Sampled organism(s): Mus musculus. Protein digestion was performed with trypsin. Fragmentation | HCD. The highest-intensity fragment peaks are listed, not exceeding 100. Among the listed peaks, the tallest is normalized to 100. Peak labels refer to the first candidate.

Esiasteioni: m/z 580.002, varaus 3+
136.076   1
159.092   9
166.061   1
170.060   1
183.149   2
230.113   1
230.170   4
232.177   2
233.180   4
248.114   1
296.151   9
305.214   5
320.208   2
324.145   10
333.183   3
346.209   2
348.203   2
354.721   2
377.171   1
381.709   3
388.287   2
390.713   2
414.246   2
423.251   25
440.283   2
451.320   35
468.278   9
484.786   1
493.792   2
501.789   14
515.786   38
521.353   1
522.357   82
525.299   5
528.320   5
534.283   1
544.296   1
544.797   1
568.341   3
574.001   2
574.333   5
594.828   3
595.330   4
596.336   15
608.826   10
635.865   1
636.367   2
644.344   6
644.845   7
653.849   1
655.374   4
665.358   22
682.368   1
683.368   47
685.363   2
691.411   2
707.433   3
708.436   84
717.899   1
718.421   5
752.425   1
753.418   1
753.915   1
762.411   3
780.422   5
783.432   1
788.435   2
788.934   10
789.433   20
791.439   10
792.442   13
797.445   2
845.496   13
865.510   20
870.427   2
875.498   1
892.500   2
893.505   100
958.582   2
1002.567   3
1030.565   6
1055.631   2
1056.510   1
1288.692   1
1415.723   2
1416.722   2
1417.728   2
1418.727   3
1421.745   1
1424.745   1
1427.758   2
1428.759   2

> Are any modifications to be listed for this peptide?
Yes. The peptide carries the following: a TMTpro tag on the N-terminus and a TMTpro tag on K10.

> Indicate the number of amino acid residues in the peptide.
Its length is 10 residues.

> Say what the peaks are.
Y immonium = 136.076; W immonium = 159.092; int HW-CO = 296.151; cleaved tag = 305.214; int HW = 324.145; y3-NH3++ = 346.209; int PLH = 348.203; y3++ = 354.721; y4++ = 423.251; a1 = 440.283; y1 = 451.320; b1 = 468.278; b7++ = 515.786; y2 = 522.357; b2 = 525.299; y6++ = 528.320; int PLHW = 534.283; a3 = 568.341; precursor-H2O+++ = 574.001; precursor-NH3+++ = 574.333; b3 = 596.336; b8++ = 608.826; y9++ = 635.865; y9++ iso1 = 636.367; b9++ = 644.344; b9++ iso1 = 644.845; a4 = 655.374; b4-H2O = 665.358; b4 = 683.368; y3-NH3 = 691.411; y3 = 708.436; a5 = 752.425; b5-H2O = 762.411; b5 = 780.422; y4 = 845.496; a6 = 865.510; b6-H2O = 875.498; b6 = 893.505; y5 = 958.582; a7 = 1002.567; b7 = 1030.565; y6 = 1055.631

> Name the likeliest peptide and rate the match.
(+304.21)-YGASPLHWAK(+304.21)
P(correct): 99%

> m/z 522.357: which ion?
The peak at m/z 522.357 is y2: the last 2 residues (AK), charge 1+.

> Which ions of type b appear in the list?
b1, b2, b3, b4, b5, b6, b7, b8 and b9.

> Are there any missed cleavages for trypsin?
Zero missed sites.